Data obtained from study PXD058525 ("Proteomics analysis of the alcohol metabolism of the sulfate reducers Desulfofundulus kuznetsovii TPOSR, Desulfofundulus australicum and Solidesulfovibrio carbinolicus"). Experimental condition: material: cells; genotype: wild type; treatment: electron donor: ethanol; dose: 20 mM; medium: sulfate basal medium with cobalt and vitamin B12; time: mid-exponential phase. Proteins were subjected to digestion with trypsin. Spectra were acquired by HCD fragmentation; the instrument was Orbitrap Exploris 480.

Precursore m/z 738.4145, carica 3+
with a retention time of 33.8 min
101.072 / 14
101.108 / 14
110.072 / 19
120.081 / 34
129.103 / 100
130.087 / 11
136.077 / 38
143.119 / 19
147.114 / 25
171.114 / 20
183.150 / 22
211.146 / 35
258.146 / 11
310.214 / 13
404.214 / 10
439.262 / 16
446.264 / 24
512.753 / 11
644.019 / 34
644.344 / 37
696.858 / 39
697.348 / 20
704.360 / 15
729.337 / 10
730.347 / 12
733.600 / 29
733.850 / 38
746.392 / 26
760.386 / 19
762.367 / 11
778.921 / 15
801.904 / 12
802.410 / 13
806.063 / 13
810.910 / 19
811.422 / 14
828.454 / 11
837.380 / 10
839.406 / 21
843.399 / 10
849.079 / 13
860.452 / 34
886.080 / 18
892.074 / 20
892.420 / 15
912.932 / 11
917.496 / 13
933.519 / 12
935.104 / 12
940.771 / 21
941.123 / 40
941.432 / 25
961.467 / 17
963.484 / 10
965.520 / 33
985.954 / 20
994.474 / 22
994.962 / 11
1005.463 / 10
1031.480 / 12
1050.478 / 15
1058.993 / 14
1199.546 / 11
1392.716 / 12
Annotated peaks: 101.11 [Imm-K], 129.10 [y1-H2O], 130.09 [y1-NH3], 143.12 [a2], 147.11 [y1], 171.11 [b2], 310.21 [internal PLV], 446.26 [y4], 644.02 [y18+++], 696.86 [y13++], 746.39 [y14++], 778.92 [y15-CH4SO++], 801.90 [y15-H2O++], 802.41 [y15-NH3++], 810.91 [y15++], 828.45 [y16-CH4SO++], 860.45 [y16++], 933.52 [y18-CH4SO++], 965.52 [y18++], 1392.72 [y13]
ID: GLLPLVEVGGEM[Oxidation]DLSKLPTTK
Probability: 0.90
Formula: C98H169N23O32S
Calculated mass: 2212.2025 Da
Error: +8.7 ppm
Share of listed intensity explained: 38%
Protein: Phosphoenolpyruvate synthase (C3Y92_12885, A0A4P6HLI7)
Residues: 574-594
Neutral mass: 2212.222 Da
Residues the ladder does not order: G1-L2, P4-L5, G9-L17, P18-T20